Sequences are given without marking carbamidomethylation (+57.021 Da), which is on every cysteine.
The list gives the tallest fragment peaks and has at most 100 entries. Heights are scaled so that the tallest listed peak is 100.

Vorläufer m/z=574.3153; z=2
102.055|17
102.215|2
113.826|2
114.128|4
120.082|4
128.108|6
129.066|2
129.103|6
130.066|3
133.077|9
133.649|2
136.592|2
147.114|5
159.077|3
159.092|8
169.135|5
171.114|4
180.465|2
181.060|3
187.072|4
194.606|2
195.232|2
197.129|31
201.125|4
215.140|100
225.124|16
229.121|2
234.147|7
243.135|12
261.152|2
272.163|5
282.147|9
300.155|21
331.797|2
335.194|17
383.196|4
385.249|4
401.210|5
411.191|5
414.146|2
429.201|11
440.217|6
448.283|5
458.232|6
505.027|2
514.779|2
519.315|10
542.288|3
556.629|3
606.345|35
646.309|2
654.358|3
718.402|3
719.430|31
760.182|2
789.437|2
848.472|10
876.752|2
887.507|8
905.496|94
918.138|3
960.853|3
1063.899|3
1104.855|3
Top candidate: [+42.0106]-SLGEISALTSK
Confidence: 99%
Competing matches: n/a
PTMs: acetylation on the N-terminus | Explained intensity: 73% | Cleavages seen: 9 of 10 | Organism: Homo sapiens | Precursor neutral mass: 1146.616 Da | Residues the ladder does not order: S1-L2
Peak annotations:
102.06: a1
129.10: y1-H2O
147.11: y1
159.08: int SA
171.11: int LG
187.07: int GE
201.13: int IS
215.14: a2
225.12: b2-H2O
234.15: y2
243.14: b2
272.16: a3
282.15: b3-H2O
300.16: b3
335.19: y3
385.25: int ISAL
411.19: b4-H2O
429.20: b4
448.28: y4
519.32: y5
542.29: b5
606.35: y6
719.43: y7
848.47: y8
905.50: y9

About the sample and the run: This sample is of Homo sapiens origin. Protease used: trypsin. The technique used to fragment the peptides was HCD.